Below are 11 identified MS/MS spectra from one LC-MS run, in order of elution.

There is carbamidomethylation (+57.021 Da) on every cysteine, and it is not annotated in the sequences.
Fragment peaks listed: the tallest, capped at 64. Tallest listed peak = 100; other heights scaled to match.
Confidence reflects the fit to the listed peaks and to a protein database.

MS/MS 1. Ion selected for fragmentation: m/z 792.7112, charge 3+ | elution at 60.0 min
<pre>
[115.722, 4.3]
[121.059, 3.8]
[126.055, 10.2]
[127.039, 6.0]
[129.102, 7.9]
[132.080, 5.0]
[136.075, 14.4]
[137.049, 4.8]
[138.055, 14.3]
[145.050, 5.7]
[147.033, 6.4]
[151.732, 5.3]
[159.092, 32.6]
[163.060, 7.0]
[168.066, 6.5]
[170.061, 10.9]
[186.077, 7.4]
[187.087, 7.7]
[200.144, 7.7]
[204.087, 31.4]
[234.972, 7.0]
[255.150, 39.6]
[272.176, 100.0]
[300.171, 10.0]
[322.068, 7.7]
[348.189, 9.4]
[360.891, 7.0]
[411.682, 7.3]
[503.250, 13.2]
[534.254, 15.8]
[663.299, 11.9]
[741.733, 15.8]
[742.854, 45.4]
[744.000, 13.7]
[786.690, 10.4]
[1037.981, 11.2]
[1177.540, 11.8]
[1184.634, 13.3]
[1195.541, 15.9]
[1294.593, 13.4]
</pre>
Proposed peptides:
* WIEDQGHTLVTTSDKEGENSK with an M+2 precursor [0.90]
What each peak is: 129.102 y1-H2O | 159.092 Imm-W | 272.176 a2 | 300.171 b2 | 348.189 y3 | 534.254 y5 | 663.299 y6 | 1037.981 y19++ | 1177.540 y11-H2O | 1195.541 y11 | 1294.593 y12

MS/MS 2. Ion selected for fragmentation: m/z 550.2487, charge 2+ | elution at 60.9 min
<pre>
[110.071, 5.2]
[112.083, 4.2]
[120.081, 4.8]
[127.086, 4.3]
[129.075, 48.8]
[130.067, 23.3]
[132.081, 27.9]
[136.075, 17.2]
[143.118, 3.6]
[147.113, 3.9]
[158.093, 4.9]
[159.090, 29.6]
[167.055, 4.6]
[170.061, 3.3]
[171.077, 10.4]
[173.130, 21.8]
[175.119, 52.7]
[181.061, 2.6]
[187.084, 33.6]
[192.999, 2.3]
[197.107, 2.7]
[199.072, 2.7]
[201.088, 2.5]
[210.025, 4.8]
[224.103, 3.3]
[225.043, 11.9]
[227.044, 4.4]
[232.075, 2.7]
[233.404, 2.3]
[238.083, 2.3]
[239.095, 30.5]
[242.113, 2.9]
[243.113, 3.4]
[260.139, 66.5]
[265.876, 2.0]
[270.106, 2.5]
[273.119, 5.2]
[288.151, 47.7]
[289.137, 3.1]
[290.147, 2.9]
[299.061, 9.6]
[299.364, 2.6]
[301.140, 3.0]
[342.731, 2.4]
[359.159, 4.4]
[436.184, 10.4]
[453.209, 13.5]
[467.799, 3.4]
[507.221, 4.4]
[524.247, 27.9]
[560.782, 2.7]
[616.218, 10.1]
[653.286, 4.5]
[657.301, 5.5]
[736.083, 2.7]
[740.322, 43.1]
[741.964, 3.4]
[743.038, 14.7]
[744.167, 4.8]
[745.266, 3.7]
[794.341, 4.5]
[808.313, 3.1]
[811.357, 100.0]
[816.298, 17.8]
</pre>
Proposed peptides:
* TWASEAYDR with an M+1 precursor [0.99]
What each peak is: 136.075 Imm-Y | 158.093 y1-NH3 | 159.090 Imm-W | 175.119 y1 | 201.088 internal EA | 260.139 a2 | 273.119 y2-NH3 | 290.147 y2 | 359.159 internal ASEA | 436.184 y3-NH3 | 453.209 y3 | 507.221 y4-NH3 | 524.247 y4 | 653.286 y5 | 740.322 y6 | 794.341 y7-NH3 | 811.357 y7

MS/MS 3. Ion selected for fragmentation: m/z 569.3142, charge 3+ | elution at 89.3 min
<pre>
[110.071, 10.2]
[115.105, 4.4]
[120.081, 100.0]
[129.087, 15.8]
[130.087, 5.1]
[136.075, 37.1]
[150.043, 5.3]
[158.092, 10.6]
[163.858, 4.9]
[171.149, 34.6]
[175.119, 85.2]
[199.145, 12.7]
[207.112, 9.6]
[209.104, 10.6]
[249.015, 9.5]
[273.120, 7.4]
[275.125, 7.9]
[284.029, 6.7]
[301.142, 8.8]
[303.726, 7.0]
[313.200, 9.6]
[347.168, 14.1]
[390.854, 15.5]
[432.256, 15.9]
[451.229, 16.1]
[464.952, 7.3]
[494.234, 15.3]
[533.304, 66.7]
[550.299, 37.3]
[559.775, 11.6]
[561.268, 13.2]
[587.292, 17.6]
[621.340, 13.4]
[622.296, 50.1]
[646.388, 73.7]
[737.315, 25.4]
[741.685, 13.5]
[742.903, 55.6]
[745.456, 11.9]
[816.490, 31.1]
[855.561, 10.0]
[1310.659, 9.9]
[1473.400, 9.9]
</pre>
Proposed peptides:
* VVAGGYSQGAAVITASVR [0.90]
What each peak is: 136.075 Imm-Y | 158.092 y1-NH3 | 171.149 a2 | 175.119 y1 | 199.145 b2 | 273.120 internal SQG | 432.256 y4 | 533.304 y5 | 646.388 y6 | 745.456 y7 | 816.490 y8

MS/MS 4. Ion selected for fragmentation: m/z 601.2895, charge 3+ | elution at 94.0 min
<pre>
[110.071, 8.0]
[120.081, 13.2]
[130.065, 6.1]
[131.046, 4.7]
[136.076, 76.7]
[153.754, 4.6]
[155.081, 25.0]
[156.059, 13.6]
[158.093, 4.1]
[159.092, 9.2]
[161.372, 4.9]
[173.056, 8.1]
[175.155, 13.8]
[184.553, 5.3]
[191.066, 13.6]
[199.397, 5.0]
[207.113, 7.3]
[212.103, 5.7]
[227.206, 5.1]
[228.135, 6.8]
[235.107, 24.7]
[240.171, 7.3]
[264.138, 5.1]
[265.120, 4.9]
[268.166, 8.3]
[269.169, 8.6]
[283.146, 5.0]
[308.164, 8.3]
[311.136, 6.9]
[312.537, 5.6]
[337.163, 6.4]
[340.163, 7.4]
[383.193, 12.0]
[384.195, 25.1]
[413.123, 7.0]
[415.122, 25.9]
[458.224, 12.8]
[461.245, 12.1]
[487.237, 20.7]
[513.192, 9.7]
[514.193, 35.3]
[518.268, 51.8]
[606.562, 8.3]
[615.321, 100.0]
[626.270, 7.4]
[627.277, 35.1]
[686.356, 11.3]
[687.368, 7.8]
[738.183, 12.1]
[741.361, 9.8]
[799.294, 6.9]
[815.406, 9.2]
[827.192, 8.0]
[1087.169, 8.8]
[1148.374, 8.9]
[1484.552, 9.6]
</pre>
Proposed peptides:
* YAVFDVQYEAPGGAGTR with an M+1 precursor [0.90]
What each peak is: 120.081 Imm-F | 136.076 Imm-Y | 155.081 internal PG | 158.093 y1-NH3 | 207.113 a2 | 212.103 internal PGG | 228.135 internal VQ | 235.107 b2 | 308.164 y7++ | 340.163 internal PGGAG | 461.245 y5 | 518.268 y6 | 615.321 y7 | 686.356 y8 | 815.406 y9

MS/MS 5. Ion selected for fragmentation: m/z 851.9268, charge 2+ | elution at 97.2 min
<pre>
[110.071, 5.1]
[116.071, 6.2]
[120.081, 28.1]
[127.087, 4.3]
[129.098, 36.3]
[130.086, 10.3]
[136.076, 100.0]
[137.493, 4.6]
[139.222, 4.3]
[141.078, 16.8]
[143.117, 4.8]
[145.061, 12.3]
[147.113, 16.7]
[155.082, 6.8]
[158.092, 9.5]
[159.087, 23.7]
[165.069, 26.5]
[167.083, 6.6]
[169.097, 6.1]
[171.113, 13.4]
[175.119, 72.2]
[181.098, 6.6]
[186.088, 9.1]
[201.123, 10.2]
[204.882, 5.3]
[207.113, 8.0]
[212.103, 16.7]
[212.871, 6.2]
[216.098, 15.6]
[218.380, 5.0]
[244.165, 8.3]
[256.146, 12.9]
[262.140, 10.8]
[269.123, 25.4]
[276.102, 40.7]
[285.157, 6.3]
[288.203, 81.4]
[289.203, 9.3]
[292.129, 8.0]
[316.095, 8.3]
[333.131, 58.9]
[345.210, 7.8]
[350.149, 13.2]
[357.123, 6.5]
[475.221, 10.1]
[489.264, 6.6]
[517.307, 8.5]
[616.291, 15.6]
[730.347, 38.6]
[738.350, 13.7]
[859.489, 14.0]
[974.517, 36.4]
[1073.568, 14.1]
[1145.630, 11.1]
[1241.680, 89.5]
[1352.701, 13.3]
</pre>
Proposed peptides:
* NAM(ox)QPAVDETILDLR with an M+1 precursor [0.99]
What each peak is: 158.092 a2 | 175.119 y1 | 186.088 b2 | 269.123 b3-CH4SO | 288.203 y2 | 316.095 b3-NH3 | 859.489 y7 | 974.517 y8 | 1241.680 y11 | 1352.701 y12-NH3

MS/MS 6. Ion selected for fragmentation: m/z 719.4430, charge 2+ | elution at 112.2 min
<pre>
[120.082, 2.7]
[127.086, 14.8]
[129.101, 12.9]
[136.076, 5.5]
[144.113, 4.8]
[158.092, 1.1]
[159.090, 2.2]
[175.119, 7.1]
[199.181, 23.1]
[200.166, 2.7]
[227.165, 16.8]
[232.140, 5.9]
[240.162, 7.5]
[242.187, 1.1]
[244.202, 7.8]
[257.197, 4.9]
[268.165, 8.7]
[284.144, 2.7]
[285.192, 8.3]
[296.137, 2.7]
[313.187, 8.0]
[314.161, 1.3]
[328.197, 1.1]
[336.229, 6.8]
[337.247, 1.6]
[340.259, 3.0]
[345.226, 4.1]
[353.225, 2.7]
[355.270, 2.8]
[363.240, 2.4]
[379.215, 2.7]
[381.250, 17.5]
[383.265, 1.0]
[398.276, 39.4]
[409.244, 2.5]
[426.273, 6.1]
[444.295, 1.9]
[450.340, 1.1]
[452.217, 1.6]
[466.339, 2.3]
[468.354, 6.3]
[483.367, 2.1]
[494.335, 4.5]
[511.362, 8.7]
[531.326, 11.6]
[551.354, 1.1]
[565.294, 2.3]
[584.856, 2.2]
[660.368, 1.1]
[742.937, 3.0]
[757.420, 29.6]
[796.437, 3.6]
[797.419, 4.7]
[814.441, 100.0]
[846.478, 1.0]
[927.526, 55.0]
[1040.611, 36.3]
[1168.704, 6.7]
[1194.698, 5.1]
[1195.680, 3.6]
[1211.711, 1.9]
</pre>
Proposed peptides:
* (carb)-LIKLIGPESVLGR [0.90]
What each peak is: 129.101 a1 | 158.092 y1-NH3 | 175.119 y1 | 232.140 y2 | 242.187 a2 | 268.165 internal IGP | 328.197 y3-NH3 | 345.226 y3 | 355.270 internal IKL | 379.215 y7++ | 381.250 b3-NH3 | 398.276 b3 | 444.295 y4 | 468.354 internal IKLI | 483.367 a4 | 494.335 b4-NH3 | 511.362 b4 | 531.326 y5 | 584.856 y11++ | 660.368 y6 | 757.420 y7 | 796.437 y8-H2O | 797.419 y8-NH3 | 814.441 y8 | 927.526 y9 | 1040.611 y10 | 1168.704 y11

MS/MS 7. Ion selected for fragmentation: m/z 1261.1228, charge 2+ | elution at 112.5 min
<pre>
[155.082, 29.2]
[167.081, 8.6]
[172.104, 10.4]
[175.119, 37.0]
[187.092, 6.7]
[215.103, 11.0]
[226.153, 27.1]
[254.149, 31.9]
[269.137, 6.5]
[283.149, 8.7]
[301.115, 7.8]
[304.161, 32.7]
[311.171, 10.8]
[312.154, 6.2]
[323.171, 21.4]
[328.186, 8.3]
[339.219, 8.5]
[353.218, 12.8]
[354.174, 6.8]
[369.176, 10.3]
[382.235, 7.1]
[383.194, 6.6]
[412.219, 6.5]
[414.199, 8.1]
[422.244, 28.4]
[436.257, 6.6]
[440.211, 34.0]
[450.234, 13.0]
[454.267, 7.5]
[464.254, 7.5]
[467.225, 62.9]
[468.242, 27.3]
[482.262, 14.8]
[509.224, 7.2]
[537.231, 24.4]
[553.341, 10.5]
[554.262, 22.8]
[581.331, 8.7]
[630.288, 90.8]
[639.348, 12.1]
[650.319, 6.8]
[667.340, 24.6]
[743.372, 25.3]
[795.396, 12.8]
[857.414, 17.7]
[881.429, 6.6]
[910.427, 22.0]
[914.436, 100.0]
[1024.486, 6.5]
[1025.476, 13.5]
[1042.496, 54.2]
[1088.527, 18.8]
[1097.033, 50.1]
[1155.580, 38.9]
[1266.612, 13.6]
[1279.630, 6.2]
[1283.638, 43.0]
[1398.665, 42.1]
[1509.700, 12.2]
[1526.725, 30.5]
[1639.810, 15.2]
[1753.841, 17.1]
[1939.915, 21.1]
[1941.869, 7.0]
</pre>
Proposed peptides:
* VDLPGVGENLQDQLQGNIYYER with an M+1 precursor [0.99]
What each peak is: 155.082 internal PG | 175.119 y1 | 215.103 b2 | 254.149 internal PGV | 301.115 internal GEN | 304.161 y2 | 311.171 internal PGVG | 328.186 b3 | 383.194 internal DLPG | 414.199 internal GENL | 440.211 internal PGVGE | 454.267 a5 | 464.254 b5-H2O | 467.225 y3 | 482.262 b5 | 554.262 internal NIYY | 581.331 b6 | 630.288 y4 | 743.372 y5 | 857.414 y6 | 881.429 b9 | 914.436 y7 | 1024.486 y8-H2O | 1025.476 y8-NH3 | 1042.496 y8 | 1088.527 y19-NH3++ | 1097.033 y19++ | 1155.580 y9 | 1266.612 y10-NH3 | 1283.638 y10 | 1398.665 y11 | 1509.700 y12-NH3 | 1526.725 y12 | 1639.810 y13 | 1753.841 y14 | 1939.915 y16

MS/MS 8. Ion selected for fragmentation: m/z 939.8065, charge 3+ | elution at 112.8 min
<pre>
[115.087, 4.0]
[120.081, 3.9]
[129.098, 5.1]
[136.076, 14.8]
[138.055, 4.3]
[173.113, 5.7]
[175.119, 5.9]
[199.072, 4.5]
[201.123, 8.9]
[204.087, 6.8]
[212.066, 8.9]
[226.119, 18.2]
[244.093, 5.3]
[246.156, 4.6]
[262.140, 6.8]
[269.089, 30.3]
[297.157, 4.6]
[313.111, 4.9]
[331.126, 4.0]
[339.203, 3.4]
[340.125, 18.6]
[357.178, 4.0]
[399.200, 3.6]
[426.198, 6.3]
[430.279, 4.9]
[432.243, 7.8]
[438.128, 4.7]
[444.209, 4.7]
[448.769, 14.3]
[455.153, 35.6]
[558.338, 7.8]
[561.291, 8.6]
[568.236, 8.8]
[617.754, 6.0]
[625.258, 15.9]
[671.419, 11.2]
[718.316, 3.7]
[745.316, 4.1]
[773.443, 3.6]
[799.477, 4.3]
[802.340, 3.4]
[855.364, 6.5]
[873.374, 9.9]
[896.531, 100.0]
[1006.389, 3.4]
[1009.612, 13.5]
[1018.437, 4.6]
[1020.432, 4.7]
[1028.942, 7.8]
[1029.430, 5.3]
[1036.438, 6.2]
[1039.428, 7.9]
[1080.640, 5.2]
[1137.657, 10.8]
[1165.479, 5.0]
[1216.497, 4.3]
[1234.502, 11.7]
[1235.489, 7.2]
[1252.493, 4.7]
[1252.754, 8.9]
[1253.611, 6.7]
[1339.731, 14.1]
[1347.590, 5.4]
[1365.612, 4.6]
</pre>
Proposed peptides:
* EVTDHYGAYESILSN(deam)GALPQIQALAR [0.90]
What each peak is: 136.076 Imm-Y | 175.119 y1 | 201.123 a2 | 226.119 internal PQ | 244.093 internal N(deam)GA | 246.156 y2 | 331.126 internal SN(deam)GA | 339.203 internal LPQ | 357.178 internal N(deam)GAL | 430.279 y4 | 448.769 y8++ | 558.338 y5 | 617.754 b11-H2O++ | 671.419 y6 | 745.316 b6 | 799.477 y7 | 802.340 b7 | 855.364 b8-H2O | 873.374 b8 | 896.531 y8 | 1009.612 y9 | 1018.437 b9-H2O | 1036.438 b9 | 1165.479 b10 | 1234.502 b11-H2O | 1339.731 y13 | 1347.590 b12-H2O

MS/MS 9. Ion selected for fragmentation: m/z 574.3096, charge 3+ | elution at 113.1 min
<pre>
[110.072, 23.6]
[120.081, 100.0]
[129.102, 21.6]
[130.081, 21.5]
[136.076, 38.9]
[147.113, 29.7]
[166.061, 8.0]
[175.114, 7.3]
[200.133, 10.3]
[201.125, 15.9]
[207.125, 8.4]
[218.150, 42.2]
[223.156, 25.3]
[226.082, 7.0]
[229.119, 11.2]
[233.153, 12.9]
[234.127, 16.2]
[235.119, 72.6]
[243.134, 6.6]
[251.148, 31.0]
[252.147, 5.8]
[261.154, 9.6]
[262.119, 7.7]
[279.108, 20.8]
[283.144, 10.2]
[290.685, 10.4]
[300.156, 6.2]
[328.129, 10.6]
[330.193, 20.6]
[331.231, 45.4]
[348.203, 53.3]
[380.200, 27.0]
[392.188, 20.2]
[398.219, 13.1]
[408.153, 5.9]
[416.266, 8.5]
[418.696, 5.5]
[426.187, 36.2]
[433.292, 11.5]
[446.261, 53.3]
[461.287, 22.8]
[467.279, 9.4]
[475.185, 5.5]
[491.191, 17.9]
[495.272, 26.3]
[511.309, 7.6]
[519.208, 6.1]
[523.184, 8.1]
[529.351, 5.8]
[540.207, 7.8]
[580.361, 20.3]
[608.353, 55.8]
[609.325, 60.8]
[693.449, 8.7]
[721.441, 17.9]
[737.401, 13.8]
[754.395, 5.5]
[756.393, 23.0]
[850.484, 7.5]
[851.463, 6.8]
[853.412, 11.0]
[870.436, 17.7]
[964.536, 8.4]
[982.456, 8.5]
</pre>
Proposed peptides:
* LPHIFLENFYDLAK with an M+1 precursor [0.99]
What each peak is: 110.072 Imm-H | 120.081 Imm-F | 129.102 y1-H2O | 136.076 Imm-Y | 147.113 y1 | 201.125 y2-NH3 | 207.125 internal PH-CO | 218.150 y2 | 223.156 internal HI-CO | 229.119 internal DL | 235.119 internal PH | 243.134 internal LE | 251.148 internal HI | 262.119 internal NF | 300.156 internal DLA | 330.193 b3-H2O | 331.231 y3 | 348.203 b3 | 398.219 internal HIF | 433.292 a4 | 446.261 y4 | 461.287 b4 | 495.272 internal PHIF | 540.207 internal NFYD | 580.361 a5 | 608.353 b5 | 609.325 y5 | 693.449 a6 | 721.441 b6 | 737.401 internal PHIFLE | 756.393 y6 | 850.484 b7 | 853.412 y7-NH3 | 870.436 y7 | 982.456 y8-NH3

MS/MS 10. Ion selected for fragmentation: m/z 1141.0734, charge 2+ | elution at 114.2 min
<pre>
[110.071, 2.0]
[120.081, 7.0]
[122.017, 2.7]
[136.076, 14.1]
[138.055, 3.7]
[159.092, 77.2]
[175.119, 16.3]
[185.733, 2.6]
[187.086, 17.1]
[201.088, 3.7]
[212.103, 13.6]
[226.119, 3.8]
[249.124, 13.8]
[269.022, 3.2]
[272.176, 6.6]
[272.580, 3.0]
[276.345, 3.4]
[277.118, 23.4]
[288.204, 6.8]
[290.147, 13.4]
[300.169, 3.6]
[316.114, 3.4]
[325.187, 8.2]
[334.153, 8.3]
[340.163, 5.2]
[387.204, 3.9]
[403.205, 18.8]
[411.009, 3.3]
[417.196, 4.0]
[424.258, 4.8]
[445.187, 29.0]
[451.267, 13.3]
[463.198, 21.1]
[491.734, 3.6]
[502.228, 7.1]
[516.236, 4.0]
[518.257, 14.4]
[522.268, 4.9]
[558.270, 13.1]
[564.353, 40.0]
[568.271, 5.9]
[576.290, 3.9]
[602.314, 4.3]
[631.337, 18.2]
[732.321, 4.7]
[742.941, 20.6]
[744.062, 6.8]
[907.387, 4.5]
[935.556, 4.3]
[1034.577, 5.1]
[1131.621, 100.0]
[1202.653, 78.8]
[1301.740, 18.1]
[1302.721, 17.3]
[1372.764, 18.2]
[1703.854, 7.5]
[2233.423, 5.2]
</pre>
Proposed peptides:
* EFWLSDEAVAPQNLDLYLR with an M+2 precursor [0.99]
What each peak is: 120.081 Imm-F | 136.076 Imm-Y | 159.092 Imm-W | 175.119 y1 | 201.088 internal EA | 226.119 internal PQ | 249.124 a2 | 272.176 internal WL-CO | 277.118 b2 | 288.204 y2 | 300.169 internal WL | 316.114 internal DEA | 340.163 internal PQN | 387.204 internal WLS | 445.187 b3-H2O | 451.267 y3 | 463.198 b3 | 502.228 internal WLSD | 558.270 b4-H2O | 564.353 y4 | 568.271 internal PQNLD | 576.290 b4 | 907.387 b7 | 1034.577 y8 | 1131.621 y9 | 1202.653 y10 | 1301.740 y11 | 1372.764 y12 | 1703.854 y15

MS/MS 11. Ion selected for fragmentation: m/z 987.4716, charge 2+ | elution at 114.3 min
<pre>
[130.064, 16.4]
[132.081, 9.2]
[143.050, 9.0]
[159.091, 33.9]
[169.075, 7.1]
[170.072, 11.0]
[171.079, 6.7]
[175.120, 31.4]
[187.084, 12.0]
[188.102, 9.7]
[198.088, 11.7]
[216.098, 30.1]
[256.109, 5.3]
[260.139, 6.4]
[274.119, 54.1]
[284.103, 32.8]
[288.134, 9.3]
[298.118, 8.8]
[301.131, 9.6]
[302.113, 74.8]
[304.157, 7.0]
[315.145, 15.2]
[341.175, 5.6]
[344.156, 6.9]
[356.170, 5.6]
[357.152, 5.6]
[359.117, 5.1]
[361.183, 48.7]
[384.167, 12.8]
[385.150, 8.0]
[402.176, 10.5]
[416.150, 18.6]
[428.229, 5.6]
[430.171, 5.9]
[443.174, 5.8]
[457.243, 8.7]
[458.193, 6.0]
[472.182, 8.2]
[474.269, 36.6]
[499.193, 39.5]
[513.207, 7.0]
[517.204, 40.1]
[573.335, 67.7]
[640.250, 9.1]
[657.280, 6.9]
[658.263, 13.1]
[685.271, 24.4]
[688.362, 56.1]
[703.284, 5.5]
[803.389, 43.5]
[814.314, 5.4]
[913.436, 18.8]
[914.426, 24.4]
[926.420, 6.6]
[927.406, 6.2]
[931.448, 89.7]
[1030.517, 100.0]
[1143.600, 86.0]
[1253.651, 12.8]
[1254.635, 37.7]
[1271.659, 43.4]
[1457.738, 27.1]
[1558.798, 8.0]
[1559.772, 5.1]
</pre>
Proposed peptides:
* DWNTWQLVQDDVLGER [0.99]
What each peak is: 159.091 Imm-W | 175.120 y1 | 188.102 internal NT-CO | 198.088 internal NT-H2O | 216.098 internal NT | 260.139 internal TW-CO | 274.119 a2 | 284.103 b2-H2O | 288.134 internal TW | 301.131 internal WN | 302.113 b2 | 315.145 internal WQ | 344.156 y3-NH3 | 359.117 internal QDD | 361.183 y3 | 384.167 internal WNT-H2O | 402.176 internal WNT | 428.229 internal WQL | 457.243 y4-NH3 | 474.269 y4 | 499.193 b4-H2O | 517.204 b4 | 573.335 y5 | 685.271 b5-H2O | 688.362 y6 | 703.284 b5 | 803.389 y7 | 814.314 b6-NH3 | 913.436 y8-H2O | 914.426 y8-NH3 | 926.420 b7-H2O | 927.406 b7-NH3 | 931.448 y8 | 1030.517 y9 | 1143.600 y10 | 1253.651 y11-H2O | 1254.635 y11-NH3 | 1271.659 y11 | 1457.738 y12 | 1558.798 y13

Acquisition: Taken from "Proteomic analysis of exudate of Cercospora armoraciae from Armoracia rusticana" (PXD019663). The sample was taken from Cercospora armoraciae. Exudate collected after 20 days on PDA; cold acetone precipitation, urea/SDS solubilisation, DTT/iodoacetamide, filter-aided trypsin digestion; nano-LC C18 120 min gradient on Q Exactive, data-dependent HCD MS/MS, label-free. Sample details: material: hyphal exudate droplets; medium: potato dextrose agar; time: 20 days growth. Digestion enzyme: trypsin. Analysis was carried out on Orbitrap Fusion Lumos.